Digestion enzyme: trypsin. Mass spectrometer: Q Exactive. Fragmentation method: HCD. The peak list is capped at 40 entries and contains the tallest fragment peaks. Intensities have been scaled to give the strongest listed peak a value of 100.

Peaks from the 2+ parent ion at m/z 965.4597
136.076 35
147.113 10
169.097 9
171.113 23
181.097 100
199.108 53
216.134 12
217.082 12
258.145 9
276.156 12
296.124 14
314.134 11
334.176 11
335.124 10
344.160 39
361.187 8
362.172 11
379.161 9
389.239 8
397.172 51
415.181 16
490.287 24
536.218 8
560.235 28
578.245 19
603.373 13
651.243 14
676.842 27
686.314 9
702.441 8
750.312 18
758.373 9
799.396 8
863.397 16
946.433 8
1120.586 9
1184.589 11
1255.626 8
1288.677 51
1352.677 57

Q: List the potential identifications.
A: TDPTYPAGYM[Oxidation]DVITLEK
Assignment confidence: 0.99
Next best: none found

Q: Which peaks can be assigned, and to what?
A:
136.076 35 imm. Y
147.113 10 y1
169.097 9 int. PA
171.113 23 int. PT-28
181.097 100 int. PT-18
199.108 53 int. PT
216.134 12 unknown
217.082 12 b2
258.145 9 y2-18
276.156 12 y2
296.124 14 b3-18
314.134 11 b3
334.176 11 unknown
335.124 10 unknown
344.160 39 int. PTY-18
361.187 8 unknown
362.172 11 int. PTY
379.161 9 unknown
389.239 8 y3
397.172 51 b4-18
415.181 16 b4
490.287 24 y4
536.218 8 int. PAGYM[Oxidation]
560.235 28 b5-18
578.245 19 b5
603.373 13 y5
651.243 14 int. PAGYM[Oxidation]D
676.842 27 y12^2+
686.314 9 unknown
702.441 8 y6
750.312 18 unknown
758.373 9 y13^2+
799.396 8 unknown
863.397 16 unknown
946.433 8 unknown
1120.586 9 y10-64
1184.589 11 y10
1255.626 8 y11
1288.677 51 y12-64
1352.677 57 y12

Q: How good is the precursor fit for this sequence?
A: The theoretical value, m/z 965.4611, yields a relative error of -1.5 ppm.

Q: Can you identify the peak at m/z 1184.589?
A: m/z 1184.589, ion y10, the last 10 residues (GYMDVITLEK), charge 1+.

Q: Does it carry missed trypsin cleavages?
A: None.